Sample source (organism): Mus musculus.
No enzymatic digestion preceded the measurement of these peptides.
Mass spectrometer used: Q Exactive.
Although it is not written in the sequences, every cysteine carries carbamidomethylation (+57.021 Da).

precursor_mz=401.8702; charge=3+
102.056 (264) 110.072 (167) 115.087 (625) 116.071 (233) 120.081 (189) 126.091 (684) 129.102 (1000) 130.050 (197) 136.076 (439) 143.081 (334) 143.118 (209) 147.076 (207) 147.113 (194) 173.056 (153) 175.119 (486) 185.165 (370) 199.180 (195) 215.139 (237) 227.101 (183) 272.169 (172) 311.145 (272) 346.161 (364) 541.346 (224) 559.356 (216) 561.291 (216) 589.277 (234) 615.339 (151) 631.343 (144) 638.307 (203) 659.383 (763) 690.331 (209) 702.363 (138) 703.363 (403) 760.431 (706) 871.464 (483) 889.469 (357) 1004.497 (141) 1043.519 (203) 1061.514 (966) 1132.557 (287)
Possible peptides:
- AAGDETGAKVER | very high, 99%
Mods: none | Molecular formula: C48H82N16O20 | Matched intensity: 44% | Bonds covered: 7 of 11 | Residues the ladder does not order: G7-E11
What each peak is: 175.12 y1 +R, 659.38 y6, 760.43 y7 +T, 889.47 y8 +E, 1004.50 y9 +D, 1061.51 y10 +G, 1132.56 y11 +A, 143.08 b2 +AA, 871.46 y8-H2O, 1043.52 y10-H2O, 115.09 a2, 173.06 internal GD, 102.06 imm E